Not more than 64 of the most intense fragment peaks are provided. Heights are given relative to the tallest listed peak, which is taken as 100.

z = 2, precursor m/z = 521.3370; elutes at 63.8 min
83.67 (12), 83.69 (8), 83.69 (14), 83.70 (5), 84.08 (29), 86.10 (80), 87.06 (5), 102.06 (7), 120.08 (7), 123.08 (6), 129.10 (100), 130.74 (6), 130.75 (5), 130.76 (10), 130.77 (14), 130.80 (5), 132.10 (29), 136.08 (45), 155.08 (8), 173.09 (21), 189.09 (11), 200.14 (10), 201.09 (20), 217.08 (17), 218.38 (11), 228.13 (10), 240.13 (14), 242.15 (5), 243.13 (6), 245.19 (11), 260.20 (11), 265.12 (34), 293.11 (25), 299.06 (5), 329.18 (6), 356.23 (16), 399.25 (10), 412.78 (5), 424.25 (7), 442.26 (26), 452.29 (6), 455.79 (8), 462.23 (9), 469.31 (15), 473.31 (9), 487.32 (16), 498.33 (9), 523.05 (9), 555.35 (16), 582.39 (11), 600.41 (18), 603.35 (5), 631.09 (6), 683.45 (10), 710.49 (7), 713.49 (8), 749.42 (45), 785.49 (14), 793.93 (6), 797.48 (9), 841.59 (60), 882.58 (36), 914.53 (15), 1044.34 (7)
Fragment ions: y1+ = 132.10, y2+ = 245.19, y4+ = 487.32, y5+ = 600.41, y6+ = 713.49, y7+ = 841.59, b2+ = 201.09, b3+ = 329.18, b4+ = 442.26, b5+ = 555.35, b6+ = 683.45, b7+ = 797.48, b7++ = 399.25, b8++ = 455.79, y4-H2O+ = 469.31, y7-NH3++ = 412.78, b4-H2O+ = 424.25, a2+ = 173.09, internal-IKN = 356.23, Imm-K-NH3 = 84.08, Imm-L/I = 86.10, Imm-N = 87.06, Imm-E = 102.06
Proposed sequence: AEKIIKNLI (prob. 50%); AEKLLKNLI (prob. 50%)
The sequence fits with Ile and with Leu.
Observed mass: 1040.659 Da

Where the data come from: The sample was taken from Homo sapiens. The sample: material: lung tumor tissue; clinical group: non-small cell lung carcinoma; extract: MHC class I immunoprecipitation (W6/32), eluted peptides. Protease treatment was omitted before the peptides were measured. The measurements were made on orbitrap.